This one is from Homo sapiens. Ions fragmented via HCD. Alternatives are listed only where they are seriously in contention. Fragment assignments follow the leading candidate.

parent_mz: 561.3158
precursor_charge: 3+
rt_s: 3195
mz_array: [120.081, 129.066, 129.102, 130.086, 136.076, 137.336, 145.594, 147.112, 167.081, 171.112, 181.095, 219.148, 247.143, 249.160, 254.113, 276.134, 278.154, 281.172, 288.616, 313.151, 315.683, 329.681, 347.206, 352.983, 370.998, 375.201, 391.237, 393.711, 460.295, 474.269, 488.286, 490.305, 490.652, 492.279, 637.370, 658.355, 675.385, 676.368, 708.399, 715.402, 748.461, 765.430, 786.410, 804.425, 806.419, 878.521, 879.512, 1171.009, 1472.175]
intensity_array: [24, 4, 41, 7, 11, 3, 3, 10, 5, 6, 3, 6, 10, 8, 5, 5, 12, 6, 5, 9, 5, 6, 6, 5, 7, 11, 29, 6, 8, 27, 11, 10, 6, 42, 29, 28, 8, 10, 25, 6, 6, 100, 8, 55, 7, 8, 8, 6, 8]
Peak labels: 147.112 = y1; 278.154 = y2; 391.237 = y3; 490.305 = y4; 637.370 = y5; 708.399 = y6; 765.430 = y7; 878.521 = y8; 492.279 = b4; 676.368 = b6; 804.425 = b7; 129.102 = y1-H2O; 130.086 = y1-NH3; 474.269 = b4-H2O; 658.355 = b6-H2O; 329.681 = b6-H2O(2+); 786.410 = b7-H2O; 393.711 = b7-H2O(2+); 129.066 = int(GA); 171.112 = int(IG); 219.148 = int(FV-CO); 247.143 = int(FV); 276.134 = int(GAF); 313.151 = int(PSQ); 375.201 = int(GAFV); 120.081 = F immonium; 136.076 = Y immonium
Candidate peptides:
  KLYSPSQIGAFVLMK: high
Formula: C79H128N18O20S; Theoretical neutral mass: 1680.9273 Da; Share of listed intensity explained: 80%; Backbone bonds with an ion: 10 of 14; Source protein: Stress-70 protein, mitochondrial (HSPA9, P38646); Position in protein: 159-173; Species: Homo sapiens; Observed mass: 1680.926 Da; Order taken from the database: K1-S4, P5-S6